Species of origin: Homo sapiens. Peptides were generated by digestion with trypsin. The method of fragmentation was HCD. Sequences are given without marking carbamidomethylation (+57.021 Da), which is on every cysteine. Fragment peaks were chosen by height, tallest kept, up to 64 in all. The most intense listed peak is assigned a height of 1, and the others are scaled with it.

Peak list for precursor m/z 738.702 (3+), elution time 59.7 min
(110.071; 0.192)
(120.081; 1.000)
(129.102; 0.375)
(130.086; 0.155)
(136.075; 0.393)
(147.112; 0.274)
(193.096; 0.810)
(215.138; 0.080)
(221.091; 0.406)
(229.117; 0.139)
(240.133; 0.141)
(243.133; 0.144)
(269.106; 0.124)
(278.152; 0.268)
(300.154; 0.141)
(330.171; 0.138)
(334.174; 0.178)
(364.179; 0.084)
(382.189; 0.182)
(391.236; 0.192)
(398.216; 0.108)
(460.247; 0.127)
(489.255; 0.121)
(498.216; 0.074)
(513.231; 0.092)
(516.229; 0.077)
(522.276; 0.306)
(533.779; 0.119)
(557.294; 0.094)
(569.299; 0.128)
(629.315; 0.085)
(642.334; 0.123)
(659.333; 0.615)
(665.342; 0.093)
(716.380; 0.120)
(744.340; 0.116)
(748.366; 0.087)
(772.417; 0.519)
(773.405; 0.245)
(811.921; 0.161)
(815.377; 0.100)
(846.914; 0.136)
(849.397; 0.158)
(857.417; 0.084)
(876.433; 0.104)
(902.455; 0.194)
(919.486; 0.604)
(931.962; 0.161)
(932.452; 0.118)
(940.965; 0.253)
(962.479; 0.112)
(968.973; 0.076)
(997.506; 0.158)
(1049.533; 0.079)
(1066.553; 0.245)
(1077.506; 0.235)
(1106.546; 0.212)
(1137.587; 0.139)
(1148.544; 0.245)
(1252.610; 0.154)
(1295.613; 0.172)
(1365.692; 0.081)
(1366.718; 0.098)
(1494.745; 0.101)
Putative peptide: GYIEEKELDAFFLHMLMK, probability 99%
Theoretical neutral mass: 2213.0901 Da | Intensity explained: 83% | Backbone bonds with an ion: 15 of 17 | Residues the ladder does not order: G1-Y2
Marked peaks:
| m/z | ion |
|---|---|
| 110.071 | Imm-H |
| 120.081 | Imm-F |
| 129.102 | y1-H2O |
| 130.086 | y1-NH3 |
| 136.075 | Imm-Y |
| 147.112 | y1 |
| 193.096 | a2 |
| 215.138 | IE-CO internal |
| 221.091 | b2 |
| 243.133 | IE internal |
| 269.106 | HM internal |
| 278.152 | y2 |
| 330.171 | y5++ |
| 334.174 | b3 |
| 382.189 | LHM internal |
| 391.236 | y3 |
| 398.216 | FLH internal |
| 460.247 | y7++ |
| 513.231 | HMLM internal |
| 516.229 | EEKE internal |
| 522.276 | y4 |
| 533.779 | y8++ |
| 569.299 | y9++ |
| 659.333 | y5 |
| 665.342 | y16+++ |
| 772.417 | y6 |
| 811.921 | y13++ |
| 846.914 | b14++ |
| 849.397 | b7 |
| 902.455 | y7-NH3 |
| 919.486 | y7 |
| 931.962 | y15-H2O++ |
| 932.452 | y15-NH3++ |
| 940.965 | y15++ |
| 962.479 | b8 |
| 968.973 | b16++ |
| 997.506 | y16++ |
| 1049.533 | y8-NH3 |
| 1066.553 | y8 |
| 1077.506 | b9 |
| 1137.587 | y9 |
| 1148.544 | b10 |
| 1252.610 | y10 |
| 1295.613 | b11 |
| 1365.692 | y11 |
| 1494.745 | y12 |
Likely co-fragmented peptide: LDAAGFWQVWQR/2 at m/z 738.87, with b2 229.117, b3 300.154, y3 489.255, y5 716.380, y8 1106.546